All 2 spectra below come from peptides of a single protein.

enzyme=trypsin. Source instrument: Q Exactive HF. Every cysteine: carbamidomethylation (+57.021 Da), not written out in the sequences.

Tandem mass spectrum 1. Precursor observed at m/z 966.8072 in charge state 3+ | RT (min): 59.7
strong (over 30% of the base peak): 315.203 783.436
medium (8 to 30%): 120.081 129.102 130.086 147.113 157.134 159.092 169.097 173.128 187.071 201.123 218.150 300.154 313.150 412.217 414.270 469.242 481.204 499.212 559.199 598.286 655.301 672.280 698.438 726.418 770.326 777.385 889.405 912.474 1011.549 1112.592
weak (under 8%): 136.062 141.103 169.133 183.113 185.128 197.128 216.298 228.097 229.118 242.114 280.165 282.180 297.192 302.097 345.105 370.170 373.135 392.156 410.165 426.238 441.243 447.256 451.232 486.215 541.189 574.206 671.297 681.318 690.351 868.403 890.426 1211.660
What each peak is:
mz,ion
147.113,y1
218.150,y2
315.203,y3
414.270,y4
726.418,y8
783.436,y9
912.474,y10
1011.549,y11
1112.592,y12
1211.660,y13
185.128,b2
300.154,b3
486.215,b5
672.280,b7
868.403,b9
129.102,y1-H2O
130.086,y1-NH3
201.123,y2-NH3
297.192,y3-H2O
157.134,a2
141.103,internal PA-CO
169.097,internal PA
169.133,internal PV-CO
187.071,internal DA
197.128,internal PV
229.118,internal ID
242.114,internal GPS
302.097,internal DAN(+0.98)
313.150,internal PSGA
345.105,internal GGDD
373.135,internal AN(+0.98)GE
412.217,internal PSGAV
447.256,internal FVVT
120.081,F immonium
Candidates:
#1 AIDAN(+0.98)GEPVTQGGDDFVVTVEGPSGAVPAK - highly likely, 95%

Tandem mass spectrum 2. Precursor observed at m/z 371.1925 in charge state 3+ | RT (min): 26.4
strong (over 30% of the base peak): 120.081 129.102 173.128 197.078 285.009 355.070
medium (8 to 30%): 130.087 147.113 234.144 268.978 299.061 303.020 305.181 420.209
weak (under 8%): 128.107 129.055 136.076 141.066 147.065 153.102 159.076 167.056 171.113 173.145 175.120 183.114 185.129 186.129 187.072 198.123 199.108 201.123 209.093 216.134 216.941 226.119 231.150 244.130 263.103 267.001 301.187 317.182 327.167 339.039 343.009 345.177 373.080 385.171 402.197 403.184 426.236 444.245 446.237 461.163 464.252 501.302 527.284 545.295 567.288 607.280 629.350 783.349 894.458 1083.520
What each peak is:
mz,ion
147.113,y1
234.144,y2
305.181,y3
420.209,y4
783.349,y7
201.123,b2
444.245,b4
545.295,b5
129.102,y1-H2O
130.087,y1-NH3
216.134,y2-H2O
402.197,y4-H2O
403.184,y4-NH3
183.114,b2-H2O
426.236,b4-H2O
527.284,b5-H2O
173.128,a2
327.167,internal KDT-H2O
345.177,internal KDT
120.081,F immonium
Candidates:
#1 SLKDTFDASK - almost certain, 99%

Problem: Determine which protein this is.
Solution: Calponin-homology (CH) domain-containing protein (PROFUN_04164, A0A2P6NVT1, Planoprotostelium fungivorum).

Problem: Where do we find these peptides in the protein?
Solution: SLKDTFDASK (234-243), AIDANGEPVTQGGDDFVVTVEGPSGAVPAK (789-818).

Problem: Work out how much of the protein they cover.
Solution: They cover 4% of the protein, 40 of its 1055 residues.